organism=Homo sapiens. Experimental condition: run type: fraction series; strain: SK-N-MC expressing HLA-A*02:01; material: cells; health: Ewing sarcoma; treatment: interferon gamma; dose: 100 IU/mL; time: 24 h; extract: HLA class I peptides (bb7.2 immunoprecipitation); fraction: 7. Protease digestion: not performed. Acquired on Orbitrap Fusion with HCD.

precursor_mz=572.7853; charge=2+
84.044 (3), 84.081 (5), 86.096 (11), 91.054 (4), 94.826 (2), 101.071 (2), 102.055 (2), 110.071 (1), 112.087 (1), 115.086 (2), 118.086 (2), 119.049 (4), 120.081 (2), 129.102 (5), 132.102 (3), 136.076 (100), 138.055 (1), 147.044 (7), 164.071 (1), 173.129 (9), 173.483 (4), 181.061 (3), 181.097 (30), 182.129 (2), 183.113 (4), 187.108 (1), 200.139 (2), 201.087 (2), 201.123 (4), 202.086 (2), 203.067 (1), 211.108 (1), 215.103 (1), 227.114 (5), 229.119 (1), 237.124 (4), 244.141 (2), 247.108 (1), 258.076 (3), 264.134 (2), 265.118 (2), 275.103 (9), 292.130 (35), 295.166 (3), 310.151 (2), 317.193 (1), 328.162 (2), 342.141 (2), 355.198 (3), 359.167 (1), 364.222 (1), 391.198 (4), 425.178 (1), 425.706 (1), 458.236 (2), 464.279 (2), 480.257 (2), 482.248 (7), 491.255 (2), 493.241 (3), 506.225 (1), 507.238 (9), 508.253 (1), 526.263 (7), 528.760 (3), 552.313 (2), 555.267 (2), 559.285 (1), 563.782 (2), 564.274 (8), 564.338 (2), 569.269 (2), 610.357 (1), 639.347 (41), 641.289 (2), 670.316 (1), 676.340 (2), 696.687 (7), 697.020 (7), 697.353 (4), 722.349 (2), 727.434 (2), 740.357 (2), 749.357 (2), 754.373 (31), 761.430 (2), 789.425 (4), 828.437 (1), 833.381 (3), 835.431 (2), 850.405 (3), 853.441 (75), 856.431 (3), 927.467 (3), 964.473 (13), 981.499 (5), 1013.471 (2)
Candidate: YQVDSRTYL
P(correct): 99%
Other candidates: nothing close
Error: +0.0 ppm; Share of listed intensity explained: 68%; Source protein: 5'-AMP-activated protein kinase catalytic subunit alpha-1 (PRKAA1, Q13131); Organism: Homo sapiens; Precursor neutral mass: 1143.556 Da; Stretches of unproven order: none
Fragment matches: imm Y 136.076, y7 853.441, y5 639.347, b2 292.130, y6 754.373, y8-17 964.473, imm L/I 86.096, b2-17 275.103, b8(2+) 507.238, p-17(2+) 564.274, y8-18(2+) 482.248, y8 981.499, b3 391.198, int. TY-28 237.124, b7 850.405, imm Q-17 84.044, y2 295.166, y1 132.102, b7-17 833.381, p-18(2+) 563.782, y8(2+) 491.255, a2 264.134, imm Q 101.071, int. TY 265.118, b8 1013.471, int. VDSR 458.236, y4 552.313, y7-18 835.431, b6 749.357, int. SR 244.141, b7(2+) 425.706, b4 506.225, int. TY-18 247.108, imm R-17 112.087, int. VD 215.103, int. SRTY 508.253, int. DSR 359.167, int. VD-28 187.108, int. DS 203.067